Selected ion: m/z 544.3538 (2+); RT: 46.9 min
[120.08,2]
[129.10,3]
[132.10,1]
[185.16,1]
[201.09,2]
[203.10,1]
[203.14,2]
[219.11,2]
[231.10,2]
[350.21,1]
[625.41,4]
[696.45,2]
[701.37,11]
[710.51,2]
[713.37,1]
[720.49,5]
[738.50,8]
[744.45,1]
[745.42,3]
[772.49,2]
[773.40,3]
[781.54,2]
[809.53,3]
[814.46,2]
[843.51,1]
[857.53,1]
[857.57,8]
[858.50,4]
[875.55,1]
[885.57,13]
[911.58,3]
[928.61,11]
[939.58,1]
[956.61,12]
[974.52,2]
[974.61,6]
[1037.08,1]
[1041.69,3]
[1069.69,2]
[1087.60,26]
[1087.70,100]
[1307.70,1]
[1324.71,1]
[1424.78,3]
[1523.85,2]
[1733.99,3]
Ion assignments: 132.10 = y1 +L; 203.14 = y2 +A; 350.21 = y3 +F; 875.55 = y7; 625.41 = b5; 738.50 = b6 +L; 885.57 = b7 +F; 956.61 = b8 +A; 720.49 = b6-H2O; 939.58 = b8-NH3; 185.16 = a2; 710.51 = a6; 857.57 = a7; 928.61 = a8; 1087.70 = parent; 120.08 = Imm-F
What it could be: {"VLRQKLFAL": "confident"}
Modified residues: none; Theoretical neutral mass: 1086.6913 Da; Mass error: +1.6 ppm; Intensity explained: 63%; Bonds covered: 5 of 8; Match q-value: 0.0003; Protein: WD repeat-containing protein 91 (WDR91, A4D1P6); Location: 194-202; Organism: Homo sapiens

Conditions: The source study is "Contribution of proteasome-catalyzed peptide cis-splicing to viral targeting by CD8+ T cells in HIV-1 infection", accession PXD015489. The biological material was derived from Homo sapiens. Experimental condition: strain: C8166; material: T cell line cells; treatment: uninfected; extract: HLA class I-bound peptides (W6/32 immunoprecipitation). These peptides were analyzed without prior protease digestion. What were the spectra measured on? Orbitrap Fusion Lumos.